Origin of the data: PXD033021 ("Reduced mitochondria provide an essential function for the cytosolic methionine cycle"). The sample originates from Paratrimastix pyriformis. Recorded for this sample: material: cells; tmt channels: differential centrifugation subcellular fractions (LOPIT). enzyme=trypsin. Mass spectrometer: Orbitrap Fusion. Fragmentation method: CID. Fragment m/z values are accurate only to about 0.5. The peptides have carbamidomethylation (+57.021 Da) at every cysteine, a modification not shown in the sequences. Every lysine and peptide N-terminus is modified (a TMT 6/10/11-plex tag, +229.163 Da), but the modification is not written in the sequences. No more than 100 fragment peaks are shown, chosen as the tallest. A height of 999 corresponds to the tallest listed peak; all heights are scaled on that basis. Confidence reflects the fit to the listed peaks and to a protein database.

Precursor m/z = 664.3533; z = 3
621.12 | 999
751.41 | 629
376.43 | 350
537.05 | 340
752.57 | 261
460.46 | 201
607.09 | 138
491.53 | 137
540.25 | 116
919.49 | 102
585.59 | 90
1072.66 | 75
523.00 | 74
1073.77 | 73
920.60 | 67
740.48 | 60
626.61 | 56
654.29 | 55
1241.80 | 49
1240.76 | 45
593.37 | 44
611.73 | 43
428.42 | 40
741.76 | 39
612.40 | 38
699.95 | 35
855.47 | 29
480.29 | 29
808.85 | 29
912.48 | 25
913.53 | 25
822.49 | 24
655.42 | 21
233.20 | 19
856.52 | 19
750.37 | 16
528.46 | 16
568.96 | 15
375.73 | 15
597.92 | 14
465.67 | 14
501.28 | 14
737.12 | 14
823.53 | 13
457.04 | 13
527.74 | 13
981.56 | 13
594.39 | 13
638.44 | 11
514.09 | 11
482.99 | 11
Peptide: LHIFDGCPAPYDK
Est. probability: 99%
Runners-up: none close
Modified residues: only the fixed ones
Chemical formula: C86[13C]8H141N19[15N]2O24S
Intensity explained: 85%
Backbone bonds with an ion: 11 of 12
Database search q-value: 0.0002
Protein: 60S ribosomal protein L13a (PAPYR_5686, A0ABQ8UI61)
Neutral mass: 1990.038 Da
Residues whose order the peaks leave open: L1-H2
Peak identities: y1 = 376.43; b5^2 = 428.42; y6^2 = 460.46; b2 = 480.29; y2 = 491.53; b7^2 = 537.05; y7^2 = 540.25; b8^2 = 585.59; b3 = 593.37; b3 13C = 594.39; b9-H2O^2 = 611.73; b9^2 = 621.12; y9^2 = 626.61; y3 = 654.29; y3 13C = 655.42; y10^2 = 699.95; b4 = 740.48; y4 = 751.41; y4 13C = 752.57; y5 = 822.49; y5 13C = 823.53; b5 = 855.47; b5 13C = 856.52; b6 = 912.48; y6 = 919.49; y6 13C = 920.60; b7 = 1072.66; b9 = 1240.76